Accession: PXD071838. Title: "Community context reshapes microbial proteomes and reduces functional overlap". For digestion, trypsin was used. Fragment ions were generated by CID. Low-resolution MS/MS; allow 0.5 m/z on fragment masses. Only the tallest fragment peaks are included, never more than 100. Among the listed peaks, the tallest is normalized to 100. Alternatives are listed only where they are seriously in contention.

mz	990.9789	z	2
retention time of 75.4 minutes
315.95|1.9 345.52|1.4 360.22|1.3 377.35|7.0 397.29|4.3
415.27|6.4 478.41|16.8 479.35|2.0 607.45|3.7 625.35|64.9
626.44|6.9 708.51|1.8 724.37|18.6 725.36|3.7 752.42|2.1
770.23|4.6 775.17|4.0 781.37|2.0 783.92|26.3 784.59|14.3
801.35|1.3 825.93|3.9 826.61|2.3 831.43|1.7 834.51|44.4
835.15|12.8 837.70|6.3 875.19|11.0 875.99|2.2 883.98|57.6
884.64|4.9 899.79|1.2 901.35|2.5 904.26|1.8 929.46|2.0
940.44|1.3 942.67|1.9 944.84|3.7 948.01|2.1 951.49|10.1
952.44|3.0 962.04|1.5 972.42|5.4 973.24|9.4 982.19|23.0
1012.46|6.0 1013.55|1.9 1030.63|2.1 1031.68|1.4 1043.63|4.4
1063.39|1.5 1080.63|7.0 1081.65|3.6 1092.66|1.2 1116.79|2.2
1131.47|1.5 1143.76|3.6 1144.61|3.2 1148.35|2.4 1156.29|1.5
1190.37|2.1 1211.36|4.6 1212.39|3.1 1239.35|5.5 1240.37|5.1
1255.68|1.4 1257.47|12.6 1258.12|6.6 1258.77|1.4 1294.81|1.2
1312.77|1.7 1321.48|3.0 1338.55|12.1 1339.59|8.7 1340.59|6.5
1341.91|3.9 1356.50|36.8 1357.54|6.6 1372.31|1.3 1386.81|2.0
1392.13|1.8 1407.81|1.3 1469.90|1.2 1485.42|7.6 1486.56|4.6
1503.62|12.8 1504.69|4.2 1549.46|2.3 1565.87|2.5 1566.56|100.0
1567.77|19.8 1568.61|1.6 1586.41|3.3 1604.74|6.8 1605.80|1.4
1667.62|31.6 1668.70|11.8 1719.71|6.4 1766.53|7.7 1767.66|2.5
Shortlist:
- TIVTPEEMENLVFTDDK 0.99
Chemical formula: C86H137N19O32S; Share of listed intensity explained: 71%; Backbone bonds with an ion: 11 of 16; From protein: Polyribonucleotide nucleotidyltransferase (pnp, A0A1M6CEG3); Position in protein: 246-262; Species: Butyrivibrio fibrisolvens; Order not shown by the fragments: T1-I2, P5-E7, N10-L11, D16-K17
Labelled peaks: {"397.29": "b4-H2O", "415.27": "b4", "478.41": "y4", "479.35": "y4 13C", "625.35": "y5", "626.44": "y5 13C", "724.37": "y6", "725.36": "y6 13C", "752.42": "b7-H2O", "770.23": "b7", "783.92": "y13++", "834.51": "y14++", "875.19": "y15-H2O++", "883.98": "y15++", "901.35": "b8", "951.49": "y8", "952.44": "y8 13C", "982.19": "p-H2O++", "1012.46": "b9-H2O", "1013.55": "b9-H2O 13C", "1080.63": "y9", "1081.65": "y9 13C", "1211.36": "y10", "1212.39": "y10 13C", "1257.47": "b11", "1338.55": "b12-H2O", "1356.50": "b12", "1357.54": "b12 13C", "1503.62": "b13", "1504.69": "b13 13C", "1566.56": "y13", "1604.74": "b14", "1605.80": "b14 13C", "1667.62": "y14", "1668.70": "y14 13C", "1719.71": "b15"}